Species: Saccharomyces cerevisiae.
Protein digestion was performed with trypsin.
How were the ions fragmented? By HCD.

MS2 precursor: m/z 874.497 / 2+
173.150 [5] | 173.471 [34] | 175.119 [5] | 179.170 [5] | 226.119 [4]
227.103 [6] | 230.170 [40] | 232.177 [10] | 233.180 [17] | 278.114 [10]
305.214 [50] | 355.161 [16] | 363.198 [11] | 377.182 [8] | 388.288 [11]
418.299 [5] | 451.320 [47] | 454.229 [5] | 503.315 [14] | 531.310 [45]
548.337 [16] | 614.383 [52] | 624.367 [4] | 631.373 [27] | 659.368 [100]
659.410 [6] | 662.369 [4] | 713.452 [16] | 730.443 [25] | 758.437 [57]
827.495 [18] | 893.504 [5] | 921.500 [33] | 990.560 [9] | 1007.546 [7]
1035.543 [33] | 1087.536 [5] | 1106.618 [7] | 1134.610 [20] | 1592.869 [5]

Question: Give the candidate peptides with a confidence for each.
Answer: (+304.21)-PEQVYNVYK(+304.21)
Posterior probability: 99%

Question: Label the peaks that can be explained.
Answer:
- b3, 659.368
- b4, 758.437
- y2, 614.383
- cleaved tag, 305.214
- y1, 451.320
- b2, 531.310
- b5, 921.500
- b6, 1035.543
- a3, 631.373
- a4, 730.443
- b7, 1134.610
- y4, 827.495
- y3, 713.452
- a2, 503.315
- int. YN, 278.114
- y5, 990.560
- int. VYN, 377.182
- a7, 1106.618
- a6, 1007.546
- a5, 893.504